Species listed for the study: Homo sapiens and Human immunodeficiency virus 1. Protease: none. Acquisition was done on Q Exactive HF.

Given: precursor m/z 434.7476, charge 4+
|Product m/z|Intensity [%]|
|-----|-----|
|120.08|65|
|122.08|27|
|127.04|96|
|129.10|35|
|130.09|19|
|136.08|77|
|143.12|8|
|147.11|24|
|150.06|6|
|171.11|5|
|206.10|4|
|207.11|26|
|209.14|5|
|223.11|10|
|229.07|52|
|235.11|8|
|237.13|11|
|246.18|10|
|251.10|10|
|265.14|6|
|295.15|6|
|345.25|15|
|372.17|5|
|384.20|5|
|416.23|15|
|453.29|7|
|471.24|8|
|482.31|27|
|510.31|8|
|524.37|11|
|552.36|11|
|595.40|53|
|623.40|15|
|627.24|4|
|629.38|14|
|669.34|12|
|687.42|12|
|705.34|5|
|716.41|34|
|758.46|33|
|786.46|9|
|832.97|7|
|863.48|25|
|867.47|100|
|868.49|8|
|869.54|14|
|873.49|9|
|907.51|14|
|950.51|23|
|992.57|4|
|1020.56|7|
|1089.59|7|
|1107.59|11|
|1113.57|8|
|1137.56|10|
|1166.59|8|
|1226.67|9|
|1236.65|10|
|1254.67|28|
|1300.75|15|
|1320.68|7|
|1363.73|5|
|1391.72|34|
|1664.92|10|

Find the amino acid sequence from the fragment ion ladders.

The precursor sits at m/z 434.7476 with charge 4+, so the neutral mass is 1734.961 Da.

The y-ion series, read from the C-terminus, with a start of 19.018 (water plus a proton):
y1 147.11: +128.09 = K
y2 246.18: +99.07 = V
y3 345.25: +99.07 = V
y4 482.31: +137.06 = H
y5 629.38: +147.07 = F
y6 716.41: +87.03 = S
y7 863.48: +147.07 = F
y8 950.51: +87.03 = S
y9 1113.57: +163.06 = Y
y? 1664.92: +551.35 = an unresolved gap
From the end of the y ladder to the whole peptide (MH+): 71.05 = A

b series | from N-terminus | start H+ (1.007):
b? 453.29: +452.28 = an unresolved gap
b? 510.31: +57.02 = G
b? 623.40: +113.09 = L/I
b? 786.46: +163.06 = Y
b? 873.49: +87.03 = S
b? 1020.56: +147.07 = F
b? 1107.59: +87.03 = S
b? 1254.67: +147.08 = F
b? 1391.72: +137.05 = H
Last b ion to whole peptide (MH+, less water): 326.24 = an unresolved gap

Joining the ladders at b 453.29 and y 1664.92: 381.23 = an unresolved gap

The steps fix A<381.23>GLYSFSFHVVK, where a mass stands for residues that they leave open. Each L may be isoleucine.

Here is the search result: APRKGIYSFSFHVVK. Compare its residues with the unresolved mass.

381.23 Da is PRK, whose residues add up to 381.249.
The peptide's calculated mass is 1734.957 Da.

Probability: 0.99
Annotation: 120.08 F immonium | 129.10 y1-H2O | 130.09 y1-NH3 | 136.08 Y immonium | 143.12 int GI-CO | 147.11 y1 | 171.11 int GI | 207.11 int SF-CO | 209.14 int HV-CO | 223.11 int YS-CO | 235.11 int SF | 237.13 int HV | 246.18 y2 | 251.10 int YS | 345.25 y3 | 372.17 int SFH | 384.20 int FHV | 453.29 b4 | 471.24 int SFHV | 482.31 y4 | 510.31 b5 | 552.36 int PRKGI | 595.40 a6 | 623.40 b6 | 629.38 y5 | 716.41 y6 | 786.46 b7 | 832.97 y14(2+) | 863.48 y7 | 868.49 p(2+) | 873.49 b8 | 950.51 y8 | 992.57 a9 | 1020.56 b9 | 1089.59 b10-H2O | 1107.59 b10 | 1113.57 y9 | 1226.67 a11 | 1236.65 b11-H2O | 1254.67 b11 | 1363.73 a12 | 1391.72 b12 | 1664.92 y14